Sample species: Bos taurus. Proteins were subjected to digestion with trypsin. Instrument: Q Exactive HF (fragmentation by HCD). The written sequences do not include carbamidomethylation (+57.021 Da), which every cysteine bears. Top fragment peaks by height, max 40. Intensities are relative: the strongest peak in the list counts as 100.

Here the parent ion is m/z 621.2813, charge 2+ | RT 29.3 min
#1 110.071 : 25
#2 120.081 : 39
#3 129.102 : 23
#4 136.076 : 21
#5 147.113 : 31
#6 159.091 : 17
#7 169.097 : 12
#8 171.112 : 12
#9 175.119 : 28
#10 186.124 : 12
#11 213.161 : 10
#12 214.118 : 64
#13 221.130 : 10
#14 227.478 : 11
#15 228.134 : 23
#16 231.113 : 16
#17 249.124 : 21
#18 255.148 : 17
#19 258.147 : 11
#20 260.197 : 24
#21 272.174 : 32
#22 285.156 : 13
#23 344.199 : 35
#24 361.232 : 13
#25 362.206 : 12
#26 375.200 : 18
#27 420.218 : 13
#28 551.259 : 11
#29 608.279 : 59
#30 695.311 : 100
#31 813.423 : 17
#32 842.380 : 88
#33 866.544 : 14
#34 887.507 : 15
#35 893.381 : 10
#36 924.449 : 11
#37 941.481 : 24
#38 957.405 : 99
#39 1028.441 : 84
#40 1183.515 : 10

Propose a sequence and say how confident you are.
{"GGVAN[+0.9840]FSGMTGSR": "near certain"}

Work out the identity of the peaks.
imm F at 120.081, int. VA at 171.112, y1 at 175.119, a3 at 186.124, b3 at 214.118, int. GVA at 228.134, b4 at 285.156, y4 at 420.218, y5 at 551.259, y6 at 608.279, y7 at 695.311, y8 at 842.380, y9 at 957.405, y10 at 1028.441

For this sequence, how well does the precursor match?
-2.1 ppm, based on a calculated m/z of 621.2826.

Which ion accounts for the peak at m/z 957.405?
It is y9 at m/z 957.405: the last 9 residues (NFSGMTGSR), charge 1+.

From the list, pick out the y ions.
y1, y4, y5, y6, y7, y8, y9 and y10.